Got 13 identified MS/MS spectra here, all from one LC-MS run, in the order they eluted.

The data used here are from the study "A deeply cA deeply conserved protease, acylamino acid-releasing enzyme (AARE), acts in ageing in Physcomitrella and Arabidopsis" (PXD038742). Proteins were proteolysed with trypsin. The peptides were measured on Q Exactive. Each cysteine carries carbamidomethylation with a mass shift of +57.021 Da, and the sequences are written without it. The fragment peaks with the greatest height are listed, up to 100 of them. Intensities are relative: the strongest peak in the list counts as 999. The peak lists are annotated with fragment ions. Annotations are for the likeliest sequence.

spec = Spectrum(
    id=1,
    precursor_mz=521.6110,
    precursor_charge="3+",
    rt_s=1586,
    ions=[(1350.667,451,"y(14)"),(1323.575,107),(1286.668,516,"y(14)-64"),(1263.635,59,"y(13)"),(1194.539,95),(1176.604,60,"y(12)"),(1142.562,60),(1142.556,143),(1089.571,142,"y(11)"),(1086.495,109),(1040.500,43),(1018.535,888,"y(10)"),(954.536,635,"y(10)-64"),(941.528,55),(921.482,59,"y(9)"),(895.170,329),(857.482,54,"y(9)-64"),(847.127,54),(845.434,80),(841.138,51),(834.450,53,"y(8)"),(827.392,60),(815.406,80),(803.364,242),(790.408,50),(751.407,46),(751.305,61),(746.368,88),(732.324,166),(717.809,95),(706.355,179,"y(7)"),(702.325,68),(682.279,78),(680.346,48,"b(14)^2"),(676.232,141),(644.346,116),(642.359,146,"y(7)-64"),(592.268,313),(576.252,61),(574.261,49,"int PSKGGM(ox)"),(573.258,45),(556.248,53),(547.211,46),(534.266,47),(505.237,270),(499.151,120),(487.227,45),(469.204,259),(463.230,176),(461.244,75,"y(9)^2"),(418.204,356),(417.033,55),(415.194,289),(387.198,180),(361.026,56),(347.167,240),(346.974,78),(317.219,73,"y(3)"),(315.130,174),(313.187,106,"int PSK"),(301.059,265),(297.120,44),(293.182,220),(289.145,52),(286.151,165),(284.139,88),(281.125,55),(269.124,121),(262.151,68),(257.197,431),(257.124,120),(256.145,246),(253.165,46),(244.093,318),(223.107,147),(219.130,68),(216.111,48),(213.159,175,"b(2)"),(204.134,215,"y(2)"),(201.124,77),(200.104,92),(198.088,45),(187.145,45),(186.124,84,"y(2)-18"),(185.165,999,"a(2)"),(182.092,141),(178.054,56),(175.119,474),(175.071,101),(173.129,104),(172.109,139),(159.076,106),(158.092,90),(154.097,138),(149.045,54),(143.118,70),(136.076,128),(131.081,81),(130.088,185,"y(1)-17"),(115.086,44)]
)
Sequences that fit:
#1 VISSSAPSKGGM(ox)QLGK | 99%

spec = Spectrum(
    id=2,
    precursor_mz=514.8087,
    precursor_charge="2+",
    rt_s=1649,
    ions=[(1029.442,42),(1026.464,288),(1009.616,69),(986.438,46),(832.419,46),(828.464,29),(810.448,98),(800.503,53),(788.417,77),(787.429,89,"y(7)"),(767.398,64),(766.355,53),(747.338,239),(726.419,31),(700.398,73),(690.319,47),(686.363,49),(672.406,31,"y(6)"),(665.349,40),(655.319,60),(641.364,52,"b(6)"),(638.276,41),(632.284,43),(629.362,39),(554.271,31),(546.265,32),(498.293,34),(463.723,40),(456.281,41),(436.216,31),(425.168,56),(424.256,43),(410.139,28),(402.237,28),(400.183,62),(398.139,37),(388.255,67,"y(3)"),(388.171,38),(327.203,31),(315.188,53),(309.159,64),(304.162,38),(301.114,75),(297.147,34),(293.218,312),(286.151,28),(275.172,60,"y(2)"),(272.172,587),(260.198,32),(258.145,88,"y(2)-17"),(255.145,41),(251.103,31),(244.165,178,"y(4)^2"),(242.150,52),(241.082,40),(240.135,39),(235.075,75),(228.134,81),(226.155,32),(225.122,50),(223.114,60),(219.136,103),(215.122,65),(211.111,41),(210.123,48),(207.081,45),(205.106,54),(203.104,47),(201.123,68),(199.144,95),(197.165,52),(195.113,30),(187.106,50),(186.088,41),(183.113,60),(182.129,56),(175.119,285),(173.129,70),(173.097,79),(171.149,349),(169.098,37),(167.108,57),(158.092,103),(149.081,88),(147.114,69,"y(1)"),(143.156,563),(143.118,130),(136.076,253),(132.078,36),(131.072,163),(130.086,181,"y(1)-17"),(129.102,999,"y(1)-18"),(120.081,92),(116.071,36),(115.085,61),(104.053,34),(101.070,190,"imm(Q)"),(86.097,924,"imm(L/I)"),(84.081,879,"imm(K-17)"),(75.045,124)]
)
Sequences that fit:
#1 KIDNAVLQK | 99%

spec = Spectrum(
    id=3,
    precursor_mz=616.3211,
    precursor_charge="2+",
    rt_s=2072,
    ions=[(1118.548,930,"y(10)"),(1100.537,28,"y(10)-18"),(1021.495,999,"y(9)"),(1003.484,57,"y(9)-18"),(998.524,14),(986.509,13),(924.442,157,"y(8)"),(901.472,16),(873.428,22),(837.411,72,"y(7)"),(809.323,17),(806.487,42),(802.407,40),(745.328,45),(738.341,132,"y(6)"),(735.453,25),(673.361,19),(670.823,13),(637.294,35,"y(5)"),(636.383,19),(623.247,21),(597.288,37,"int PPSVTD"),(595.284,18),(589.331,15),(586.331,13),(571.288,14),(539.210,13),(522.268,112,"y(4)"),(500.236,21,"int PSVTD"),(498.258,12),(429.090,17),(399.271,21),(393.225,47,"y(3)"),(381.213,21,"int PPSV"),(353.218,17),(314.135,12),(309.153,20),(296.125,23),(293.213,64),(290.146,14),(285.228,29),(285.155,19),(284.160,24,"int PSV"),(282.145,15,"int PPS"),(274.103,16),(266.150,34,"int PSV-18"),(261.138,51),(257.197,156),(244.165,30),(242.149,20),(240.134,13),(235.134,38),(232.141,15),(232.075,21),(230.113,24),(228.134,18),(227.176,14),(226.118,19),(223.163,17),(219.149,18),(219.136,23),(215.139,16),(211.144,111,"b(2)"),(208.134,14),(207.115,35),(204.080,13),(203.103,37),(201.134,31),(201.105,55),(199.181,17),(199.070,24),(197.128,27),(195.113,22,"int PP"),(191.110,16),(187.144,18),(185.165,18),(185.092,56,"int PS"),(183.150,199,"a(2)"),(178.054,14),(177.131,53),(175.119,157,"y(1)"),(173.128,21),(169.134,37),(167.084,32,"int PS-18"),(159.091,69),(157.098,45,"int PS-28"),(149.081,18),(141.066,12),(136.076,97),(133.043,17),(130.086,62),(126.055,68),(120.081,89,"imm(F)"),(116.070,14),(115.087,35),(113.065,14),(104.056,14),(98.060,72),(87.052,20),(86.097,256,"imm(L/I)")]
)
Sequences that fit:
#1 IPPSVTDEAFR | 99%

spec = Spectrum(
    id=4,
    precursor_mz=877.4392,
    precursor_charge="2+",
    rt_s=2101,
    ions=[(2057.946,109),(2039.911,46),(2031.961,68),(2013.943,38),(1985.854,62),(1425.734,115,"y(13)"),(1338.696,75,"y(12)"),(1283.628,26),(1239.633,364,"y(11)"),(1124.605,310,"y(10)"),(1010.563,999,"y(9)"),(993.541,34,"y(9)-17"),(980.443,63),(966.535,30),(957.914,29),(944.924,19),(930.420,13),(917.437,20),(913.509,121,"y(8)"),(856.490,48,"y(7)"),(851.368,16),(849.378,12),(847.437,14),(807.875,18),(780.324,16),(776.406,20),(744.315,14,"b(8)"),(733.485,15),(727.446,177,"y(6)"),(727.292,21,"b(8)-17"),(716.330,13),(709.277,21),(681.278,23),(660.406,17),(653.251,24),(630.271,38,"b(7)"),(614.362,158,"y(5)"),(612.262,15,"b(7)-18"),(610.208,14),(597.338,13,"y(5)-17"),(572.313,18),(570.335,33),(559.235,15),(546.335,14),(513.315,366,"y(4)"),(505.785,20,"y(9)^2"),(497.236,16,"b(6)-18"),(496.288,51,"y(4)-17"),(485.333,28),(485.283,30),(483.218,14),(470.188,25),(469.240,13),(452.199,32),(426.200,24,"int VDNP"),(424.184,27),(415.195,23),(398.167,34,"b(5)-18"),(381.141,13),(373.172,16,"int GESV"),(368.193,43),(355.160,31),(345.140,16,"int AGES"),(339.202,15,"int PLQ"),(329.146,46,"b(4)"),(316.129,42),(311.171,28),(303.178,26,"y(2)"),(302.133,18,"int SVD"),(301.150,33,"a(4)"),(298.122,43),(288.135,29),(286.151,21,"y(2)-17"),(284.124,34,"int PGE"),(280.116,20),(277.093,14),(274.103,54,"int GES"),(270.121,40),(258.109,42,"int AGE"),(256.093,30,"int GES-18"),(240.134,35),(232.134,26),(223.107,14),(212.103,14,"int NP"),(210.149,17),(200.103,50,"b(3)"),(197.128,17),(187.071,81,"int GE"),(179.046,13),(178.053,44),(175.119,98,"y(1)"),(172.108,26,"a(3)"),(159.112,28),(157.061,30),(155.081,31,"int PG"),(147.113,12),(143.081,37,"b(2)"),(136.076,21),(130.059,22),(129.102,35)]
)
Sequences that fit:
#1 AAGESVDNPGELTPLQR | 99%

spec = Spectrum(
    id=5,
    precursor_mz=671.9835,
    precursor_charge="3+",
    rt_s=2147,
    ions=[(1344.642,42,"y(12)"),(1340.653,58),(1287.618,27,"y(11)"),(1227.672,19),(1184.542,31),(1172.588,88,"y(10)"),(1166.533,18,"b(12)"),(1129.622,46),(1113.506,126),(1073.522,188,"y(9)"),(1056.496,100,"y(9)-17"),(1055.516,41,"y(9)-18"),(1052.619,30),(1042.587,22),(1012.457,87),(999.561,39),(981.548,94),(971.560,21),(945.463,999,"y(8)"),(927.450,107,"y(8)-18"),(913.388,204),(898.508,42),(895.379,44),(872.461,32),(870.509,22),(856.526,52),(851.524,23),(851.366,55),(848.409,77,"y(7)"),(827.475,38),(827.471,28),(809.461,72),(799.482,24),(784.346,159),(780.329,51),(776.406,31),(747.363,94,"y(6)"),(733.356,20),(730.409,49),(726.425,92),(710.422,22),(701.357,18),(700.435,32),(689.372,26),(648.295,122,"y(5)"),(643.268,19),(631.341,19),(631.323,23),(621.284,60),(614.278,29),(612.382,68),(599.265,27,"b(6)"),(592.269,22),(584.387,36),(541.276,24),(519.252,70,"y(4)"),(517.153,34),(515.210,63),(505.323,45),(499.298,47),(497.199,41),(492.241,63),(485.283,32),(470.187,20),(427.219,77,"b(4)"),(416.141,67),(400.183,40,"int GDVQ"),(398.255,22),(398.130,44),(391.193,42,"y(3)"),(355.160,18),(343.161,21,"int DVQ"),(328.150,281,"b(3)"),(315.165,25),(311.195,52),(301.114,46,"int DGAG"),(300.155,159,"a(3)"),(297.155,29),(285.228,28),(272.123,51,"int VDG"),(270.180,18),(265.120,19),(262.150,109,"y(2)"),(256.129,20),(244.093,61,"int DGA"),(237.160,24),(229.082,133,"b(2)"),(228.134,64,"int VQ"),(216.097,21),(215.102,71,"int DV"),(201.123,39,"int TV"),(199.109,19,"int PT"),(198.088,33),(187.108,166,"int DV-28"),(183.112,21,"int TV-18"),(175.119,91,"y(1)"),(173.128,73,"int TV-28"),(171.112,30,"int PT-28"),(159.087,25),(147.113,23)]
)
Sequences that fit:
#1 (ac)-ADVVDGAGDVQPTVEQESR | 99%
Likely interfering peptide: ARGITINTATVEYETESR (3+, m/z 671.01): y(4) 492.24, b(5) 499.30, b(6) 612.38, y(5) 621.28, b(7) 726.43, y(6) 784.35, b(8) 827.48, b(9) 898.51, y(7) 913.39, b(10) 999.56, y(8) 1012.46, y(9) 1113.51, y(10) 1184.54, b(12) 1227.67

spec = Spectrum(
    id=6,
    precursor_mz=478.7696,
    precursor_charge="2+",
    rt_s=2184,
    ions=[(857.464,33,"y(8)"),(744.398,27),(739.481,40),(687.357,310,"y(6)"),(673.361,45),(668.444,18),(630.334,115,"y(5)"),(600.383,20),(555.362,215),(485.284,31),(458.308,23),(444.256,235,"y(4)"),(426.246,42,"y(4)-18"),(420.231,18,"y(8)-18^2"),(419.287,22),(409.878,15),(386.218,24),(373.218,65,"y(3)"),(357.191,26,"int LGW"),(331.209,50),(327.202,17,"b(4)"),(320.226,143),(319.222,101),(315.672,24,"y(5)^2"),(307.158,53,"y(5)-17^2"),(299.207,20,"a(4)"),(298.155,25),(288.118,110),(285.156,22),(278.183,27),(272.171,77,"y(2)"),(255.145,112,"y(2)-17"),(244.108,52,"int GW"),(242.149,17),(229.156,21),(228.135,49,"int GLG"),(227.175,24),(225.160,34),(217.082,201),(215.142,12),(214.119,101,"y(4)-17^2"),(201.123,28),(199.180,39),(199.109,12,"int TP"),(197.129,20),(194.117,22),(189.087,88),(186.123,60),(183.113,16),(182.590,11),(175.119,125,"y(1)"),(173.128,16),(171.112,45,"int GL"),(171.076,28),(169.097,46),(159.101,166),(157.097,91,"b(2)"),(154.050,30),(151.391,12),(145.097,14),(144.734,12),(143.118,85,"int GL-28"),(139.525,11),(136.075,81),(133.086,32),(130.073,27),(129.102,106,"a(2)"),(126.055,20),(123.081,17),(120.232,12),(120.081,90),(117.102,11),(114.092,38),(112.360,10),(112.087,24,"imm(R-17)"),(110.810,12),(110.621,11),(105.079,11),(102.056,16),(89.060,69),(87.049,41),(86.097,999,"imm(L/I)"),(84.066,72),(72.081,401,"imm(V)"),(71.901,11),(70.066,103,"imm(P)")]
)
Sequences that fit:
#1 VGLGWATPR | 99%
Likely interfering peptide: SEALPAVLR (2+, m/z 478.28): b(2) 217.08, b(3) 288.12, y(4) 458.31, y(5) 555.36, y(6) 668.44, y(7) 739.48

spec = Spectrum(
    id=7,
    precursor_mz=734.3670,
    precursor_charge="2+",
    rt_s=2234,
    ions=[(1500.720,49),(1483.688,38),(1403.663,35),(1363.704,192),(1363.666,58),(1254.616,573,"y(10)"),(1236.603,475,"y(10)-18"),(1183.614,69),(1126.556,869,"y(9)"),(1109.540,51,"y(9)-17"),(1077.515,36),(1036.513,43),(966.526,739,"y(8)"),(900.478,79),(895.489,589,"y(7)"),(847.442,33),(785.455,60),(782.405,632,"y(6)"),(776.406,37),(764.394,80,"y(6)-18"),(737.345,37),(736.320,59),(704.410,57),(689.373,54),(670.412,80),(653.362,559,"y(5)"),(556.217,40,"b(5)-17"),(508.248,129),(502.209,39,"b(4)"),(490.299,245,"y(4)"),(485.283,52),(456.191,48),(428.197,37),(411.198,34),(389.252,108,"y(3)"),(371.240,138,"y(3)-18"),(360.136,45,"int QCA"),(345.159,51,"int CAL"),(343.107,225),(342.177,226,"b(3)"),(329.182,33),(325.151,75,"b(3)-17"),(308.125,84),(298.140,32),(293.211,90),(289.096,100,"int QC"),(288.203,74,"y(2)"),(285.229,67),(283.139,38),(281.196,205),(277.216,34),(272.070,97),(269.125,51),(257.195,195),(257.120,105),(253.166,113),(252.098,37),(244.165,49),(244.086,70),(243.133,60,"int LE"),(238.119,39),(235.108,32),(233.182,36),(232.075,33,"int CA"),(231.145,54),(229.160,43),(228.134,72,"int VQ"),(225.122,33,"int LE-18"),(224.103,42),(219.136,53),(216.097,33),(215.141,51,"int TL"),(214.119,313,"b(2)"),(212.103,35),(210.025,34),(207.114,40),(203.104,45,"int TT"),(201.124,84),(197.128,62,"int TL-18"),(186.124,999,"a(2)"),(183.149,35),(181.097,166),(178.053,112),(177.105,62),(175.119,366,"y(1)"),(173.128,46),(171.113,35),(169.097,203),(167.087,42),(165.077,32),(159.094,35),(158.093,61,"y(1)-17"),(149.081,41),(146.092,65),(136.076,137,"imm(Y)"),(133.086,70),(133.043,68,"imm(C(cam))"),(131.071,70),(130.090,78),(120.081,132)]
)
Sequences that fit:
#1 NVQCALEYTTLR | 99%

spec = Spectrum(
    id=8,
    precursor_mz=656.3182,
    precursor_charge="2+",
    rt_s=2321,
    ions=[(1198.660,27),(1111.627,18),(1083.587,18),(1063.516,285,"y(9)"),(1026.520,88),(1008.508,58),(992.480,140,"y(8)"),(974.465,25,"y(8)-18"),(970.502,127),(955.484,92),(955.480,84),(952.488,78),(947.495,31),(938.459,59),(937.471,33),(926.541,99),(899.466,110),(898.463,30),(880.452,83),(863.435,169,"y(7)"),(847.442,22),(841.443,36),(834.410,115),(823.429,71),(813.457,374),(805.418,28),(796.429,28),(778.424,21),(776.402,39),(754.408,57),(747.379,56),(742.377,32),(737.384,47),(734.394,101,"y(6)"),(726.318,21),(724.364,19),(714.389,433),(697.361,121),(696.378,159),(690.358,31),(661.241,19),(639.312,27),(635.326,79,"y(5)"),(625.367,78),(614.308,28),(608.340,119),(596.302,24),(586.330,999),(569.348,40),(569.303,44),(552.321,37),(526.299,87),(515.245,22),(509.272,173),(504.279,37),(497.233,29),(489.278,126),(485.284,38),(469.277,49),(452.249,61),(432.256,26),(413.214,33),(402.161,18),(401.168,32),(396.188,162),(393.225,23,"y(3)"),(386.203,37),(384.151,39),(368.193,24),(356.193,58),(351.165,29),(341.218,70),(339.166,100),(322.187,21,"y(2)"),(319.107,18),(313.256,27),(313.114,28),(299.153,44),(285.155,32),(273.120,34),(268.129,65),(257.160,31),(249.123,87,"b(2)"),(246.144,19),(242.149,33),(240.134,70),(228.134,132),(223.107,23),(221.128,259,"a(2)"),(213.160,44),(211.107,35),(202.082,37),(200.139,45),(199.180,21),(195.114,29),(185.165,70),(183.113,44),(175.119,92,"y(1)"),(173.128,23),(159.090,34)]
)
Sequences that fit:
#1 TFAEEVNQAFR | 99%

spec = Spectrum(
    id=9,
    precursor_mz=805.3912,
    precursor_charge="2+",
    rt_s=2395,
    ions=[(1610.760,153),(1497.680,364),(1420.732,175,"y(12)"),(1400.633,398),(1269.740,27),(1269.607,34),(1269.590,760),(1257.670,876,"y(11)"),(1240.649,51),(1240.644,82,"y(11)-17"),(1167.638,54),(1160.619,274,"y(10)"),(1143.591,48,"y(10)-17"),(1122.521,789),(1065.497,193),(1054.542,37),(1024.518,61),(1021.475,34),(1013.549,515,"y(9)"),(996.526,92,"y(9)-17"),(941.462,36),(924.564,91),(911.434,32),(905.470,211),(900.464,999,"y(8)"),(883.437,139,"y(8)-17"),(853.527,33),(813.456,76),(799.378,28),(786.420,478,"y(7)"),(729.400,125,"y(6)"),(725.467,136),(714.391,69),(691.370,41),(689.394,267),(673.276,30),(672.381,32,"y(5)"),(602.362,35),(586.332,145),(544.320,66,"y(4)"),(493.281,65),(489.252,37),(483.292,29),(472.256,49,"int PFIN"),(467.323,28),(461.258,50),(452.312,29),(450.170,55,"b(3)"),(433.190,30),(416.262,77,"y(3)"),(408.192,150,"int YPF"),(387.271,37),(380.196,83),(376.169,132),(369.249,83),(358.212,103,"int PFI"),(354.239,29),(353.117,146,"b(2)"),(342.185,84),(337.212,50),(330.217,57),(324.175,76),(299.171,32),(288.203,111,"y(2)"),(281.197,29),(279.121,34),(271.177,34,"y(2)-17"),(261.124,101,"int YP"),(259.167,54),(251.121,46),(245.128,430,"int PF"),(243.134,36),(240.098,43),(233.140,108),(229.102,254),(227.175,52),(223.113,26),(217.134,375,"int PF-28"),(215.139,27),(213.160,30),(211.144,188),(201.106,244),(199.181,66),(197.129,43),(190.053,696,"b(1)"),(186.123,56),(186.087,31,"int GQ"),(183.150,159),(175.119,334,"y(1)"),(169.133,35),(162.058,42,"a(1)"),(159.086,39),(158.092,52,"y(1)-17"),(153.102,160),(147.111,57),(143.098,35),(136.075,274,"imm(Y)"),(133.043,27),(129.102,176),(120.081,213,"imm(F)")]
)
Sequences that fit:
#1 (ac)-M(ox)YPFINGGQQQLR | 99%
Likely interfering peptide: LPMFGCTDSSQVLR (2+, m/z 805.89): b(2) 211.14, b(3) 342.19, y(3) 387.27, b(4) 489.25, y(5) 602.36, y(6) 689.39, y(8) 905.47, y(9) 1065.50, y(10) 1122.52, y(11) 1269.59, y(12) 1400.63, y(13) 1497.68

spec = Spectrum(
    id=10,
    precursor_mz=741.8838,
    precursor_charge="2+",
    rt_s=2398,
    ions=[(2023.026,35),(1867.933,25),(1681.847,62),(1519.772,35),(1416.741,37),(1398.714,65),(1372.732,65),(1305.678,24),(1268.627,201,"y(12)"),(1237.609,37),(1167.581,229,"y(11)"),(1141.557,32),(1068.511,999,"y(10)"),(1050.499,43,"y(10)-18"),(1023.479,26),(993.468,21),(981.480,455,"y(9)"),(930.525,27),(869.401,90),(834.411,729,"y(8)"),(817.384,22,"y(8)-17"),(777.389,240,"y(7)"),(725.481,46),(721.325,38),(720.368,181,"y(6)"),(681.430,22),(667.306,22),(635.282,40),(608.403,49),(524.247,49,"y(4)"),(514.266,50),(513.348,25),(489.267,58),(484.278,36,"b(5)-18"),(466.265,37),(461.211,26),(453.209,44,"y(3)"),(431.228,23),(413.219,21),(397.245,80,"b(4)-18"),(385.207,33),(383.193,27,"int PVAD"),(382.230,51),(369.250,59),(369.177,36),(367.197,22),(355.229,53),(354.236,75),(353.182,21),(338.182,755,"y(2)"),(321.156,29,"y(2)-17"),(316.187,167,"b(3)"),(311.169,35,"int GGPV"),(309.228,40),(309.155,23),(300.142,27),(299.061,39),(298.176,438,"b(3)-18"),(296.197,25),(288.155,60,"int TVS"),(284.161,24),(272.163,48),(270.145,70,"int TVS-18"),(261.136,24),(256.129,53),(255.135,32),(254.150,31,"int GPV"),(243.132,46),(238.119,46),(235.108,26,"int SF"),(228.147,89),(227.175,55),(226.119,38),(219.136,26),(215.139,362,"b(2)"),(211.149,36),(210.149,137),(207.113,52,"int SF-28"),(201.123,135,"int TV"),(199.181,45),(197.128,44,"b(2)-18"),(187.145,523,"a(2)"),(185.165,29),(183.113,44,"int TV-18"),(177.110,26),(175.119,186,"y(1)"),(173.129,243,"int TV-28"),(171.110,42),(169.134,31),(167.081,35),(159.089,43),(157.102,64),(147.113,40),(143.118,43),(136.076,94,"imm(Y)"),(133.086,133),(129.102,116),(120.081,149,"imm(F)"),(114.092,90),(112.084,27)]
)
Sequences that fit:
#1 TLTVSFGGPVADYR | 99%

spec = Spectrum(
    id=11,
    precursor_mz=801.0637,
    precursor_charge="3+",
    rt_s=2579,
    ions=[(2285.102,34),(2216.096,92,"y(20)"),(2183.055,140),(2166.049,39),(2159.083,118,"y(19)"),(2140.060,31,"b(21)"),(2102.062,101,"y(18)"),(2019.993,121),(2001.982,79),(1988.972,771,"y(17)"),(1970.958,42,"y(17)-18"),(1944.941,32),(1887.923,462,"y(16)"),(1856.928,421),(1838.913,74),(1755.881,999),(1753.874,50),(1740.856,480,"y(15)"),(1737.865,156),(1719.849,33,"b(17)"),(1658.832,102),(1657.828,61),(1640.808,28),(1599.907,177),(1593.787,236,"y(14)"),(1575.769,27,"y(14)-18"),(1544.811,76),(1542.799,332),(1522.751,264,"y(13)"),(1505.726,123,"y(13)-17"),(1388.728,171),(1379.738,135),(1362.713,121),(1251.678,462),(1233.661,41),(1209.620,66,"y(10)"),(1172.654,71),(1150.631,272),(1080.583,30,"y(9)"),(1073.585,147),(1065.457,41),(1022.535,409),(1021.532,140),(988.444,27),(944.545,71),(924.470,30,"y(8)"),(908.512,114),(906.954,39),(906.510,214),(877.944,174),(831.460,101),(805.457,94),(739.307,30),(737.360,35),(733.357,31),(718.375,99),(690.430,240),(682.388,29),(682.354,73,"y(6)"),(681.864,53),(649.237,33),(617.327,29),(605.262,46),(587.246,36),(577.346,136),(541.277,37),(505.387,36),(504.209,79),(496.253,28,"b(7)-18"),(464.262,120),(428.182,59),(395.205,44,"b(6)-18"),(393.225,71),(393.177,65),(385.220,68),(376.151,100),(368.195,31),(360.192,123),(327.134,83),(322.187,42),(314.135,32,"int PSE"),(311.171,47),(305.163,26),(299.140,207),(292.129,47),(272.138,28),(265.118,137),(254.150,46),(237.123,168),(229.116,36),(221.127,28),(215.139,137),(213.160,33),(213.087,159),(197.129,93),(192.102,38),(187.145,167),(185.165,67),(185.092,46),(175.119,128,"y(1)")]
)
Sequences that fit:
#1 GGAGGLTFFAPSEERLESGLYSR | 99%
Likely interfering peptide: LVSEVELLTLEEAR (2+, m/z 800.94): b(2) 213.16, y(5) 617.33, y(6) 718.38, y(7) 831.46, y(8) 944.55, y(9) 1073.59, y(10) 1172.65, y(12) 1388.73

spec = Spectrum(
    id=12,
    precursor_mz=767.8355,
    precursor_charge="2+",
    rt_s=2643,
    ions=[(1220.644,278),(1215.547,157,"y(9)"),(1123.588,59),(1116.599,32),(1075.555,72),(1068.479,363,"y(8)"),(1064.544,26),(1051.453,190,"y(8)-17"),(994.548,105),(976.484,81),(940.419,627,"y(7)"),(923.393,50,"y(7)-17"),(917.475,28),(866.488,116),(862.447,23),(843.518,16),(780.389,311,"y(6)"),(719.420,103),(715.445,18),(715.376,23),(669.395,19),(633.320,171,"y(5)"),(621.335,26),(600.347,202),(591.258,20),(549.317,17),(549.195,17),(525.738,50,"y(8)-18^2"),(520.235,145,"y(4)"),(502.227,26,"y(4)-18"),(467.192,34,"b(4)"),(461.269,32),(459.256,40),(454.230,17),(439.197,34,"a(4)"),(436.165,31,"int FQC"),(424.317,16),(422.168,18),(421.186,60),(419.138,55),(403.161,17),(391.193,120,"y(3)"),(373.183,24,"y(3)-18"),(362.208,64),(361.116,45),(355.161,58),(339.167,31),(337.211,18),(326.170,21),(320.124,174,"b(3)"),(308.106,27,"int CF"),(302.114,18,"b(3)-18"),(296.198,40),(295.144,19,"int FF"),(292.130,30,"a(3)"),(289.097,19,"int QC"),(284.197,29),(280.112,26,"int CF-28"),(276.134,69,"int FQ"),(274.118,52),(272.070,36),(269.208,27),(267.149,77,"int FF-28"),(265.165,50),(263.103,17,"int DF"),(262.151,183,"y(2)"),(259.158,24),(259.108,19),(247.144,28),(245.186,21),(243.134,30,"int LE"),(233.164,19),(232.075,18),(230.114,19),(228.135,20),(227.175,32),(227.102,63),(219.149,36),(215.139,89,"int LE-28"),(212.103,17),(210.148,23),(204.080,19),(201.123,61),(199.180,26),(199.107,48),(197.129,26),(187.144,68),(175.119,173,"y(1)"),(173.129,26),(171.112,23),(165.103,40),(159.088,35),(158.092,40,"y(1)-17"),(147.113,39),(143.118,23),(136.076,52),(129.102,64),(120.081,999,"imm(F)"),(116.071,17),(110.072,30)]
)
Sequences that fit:
#1 GDFFQCFLEESR | 99%
Likely interfering peptide: LSIPEQFGLQFVR (2+, m/z 767.43): b(2) 201.12, y(4) 549.32, y(6) 719.42, y(7) 866.49, y(8) 994.55, y(9) 1123.59, y(10) 1220.64

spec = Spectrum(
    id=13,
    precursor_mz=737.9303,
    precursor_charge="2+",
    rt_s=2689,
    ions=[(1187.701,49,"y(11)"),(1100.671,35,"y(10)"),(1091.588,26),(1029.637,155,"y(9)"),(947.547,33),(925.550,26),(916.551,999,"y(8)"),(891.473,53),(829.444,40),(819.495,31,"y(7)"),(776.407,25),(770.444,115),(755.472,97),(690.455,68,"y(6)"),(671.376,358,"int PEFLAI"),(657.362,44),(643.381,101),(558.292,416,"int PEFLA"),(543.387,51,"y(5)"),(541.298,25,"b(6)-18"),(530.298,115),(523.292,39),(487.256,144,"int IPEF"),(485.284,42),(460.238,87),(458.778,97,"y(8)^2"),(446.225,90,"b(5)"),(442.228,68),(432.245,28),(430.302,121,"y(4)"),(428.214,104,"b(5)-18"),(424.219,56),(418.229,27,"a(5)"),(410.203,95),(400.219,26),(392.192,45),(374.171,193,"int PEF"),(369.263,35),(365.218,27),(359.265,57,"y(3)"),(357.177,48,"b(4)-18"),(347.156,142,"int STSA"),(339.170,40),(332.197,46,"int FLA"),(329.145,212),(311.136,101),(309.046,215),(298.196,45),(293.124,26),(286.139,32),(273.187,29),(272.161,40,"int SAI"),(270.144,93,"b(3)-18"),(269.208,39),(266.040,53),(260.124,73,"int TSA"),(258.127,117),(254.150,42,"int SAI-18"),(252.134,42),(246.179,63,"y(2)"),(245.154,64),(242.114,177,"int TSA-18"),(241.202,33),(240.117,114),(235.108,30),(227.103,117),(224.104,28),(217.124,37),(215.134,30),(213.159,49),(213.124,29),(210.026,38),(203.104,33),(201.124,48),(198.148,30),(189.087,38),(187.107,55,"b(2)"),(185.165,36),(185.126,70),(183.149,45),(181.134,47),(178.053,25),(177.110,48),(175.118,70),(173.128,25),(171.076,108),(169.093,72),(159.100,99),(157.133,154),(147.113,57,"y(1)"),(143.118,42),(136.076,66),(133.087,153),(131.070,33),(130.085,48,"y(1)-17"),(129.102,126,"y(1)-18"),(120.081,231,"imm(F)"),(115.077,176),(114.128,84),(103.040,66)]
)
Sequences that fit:
#1 VSTSAIPEFLAIVK | 99%